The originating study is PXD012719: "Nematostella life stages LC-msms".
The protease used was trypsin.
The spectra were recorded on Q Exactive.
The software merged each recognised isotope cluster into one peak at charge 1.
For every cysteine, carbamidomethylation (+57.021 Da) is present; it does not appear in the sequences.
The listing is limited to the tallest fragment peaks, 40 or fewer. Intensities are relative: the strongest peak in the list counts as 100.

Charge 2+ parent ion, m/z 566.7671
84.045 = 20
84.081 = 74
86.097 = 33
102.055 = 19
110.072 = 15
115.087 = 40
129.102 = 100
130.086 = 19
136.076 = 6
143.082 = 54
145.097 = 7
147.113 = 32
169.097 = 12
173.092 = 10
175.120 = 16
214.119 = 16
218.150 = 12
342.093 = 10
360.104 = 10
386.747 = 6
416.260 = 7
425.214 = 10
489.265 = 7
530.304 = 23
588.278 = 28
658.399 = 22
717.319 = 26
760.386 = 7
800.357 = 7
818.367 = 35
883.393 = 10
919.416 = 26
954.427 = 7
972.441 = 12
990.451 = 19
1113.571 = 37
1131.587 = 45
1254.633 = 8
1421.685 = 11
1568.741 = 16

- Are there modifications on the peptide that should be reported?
  The answer is no.

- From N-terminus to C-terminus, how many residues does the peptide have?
  Length: 10 residues.

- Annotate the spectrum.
  143.082 is b2, 115.087 is a2, 818.367 is y6, 588.278 is y4, 919.416 is y7, 717.319 is y5, 84.045 is imm E-H2O, 102.055 is imm E, 990.451 is y8, 214.119 is b3, 175.120 is y1, 972.441 is y8-H2O, 425.214 is y3, 800.357 is y6-H2O, 136.076 is imm Y

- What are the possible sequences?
  AAATTEYYSR 99%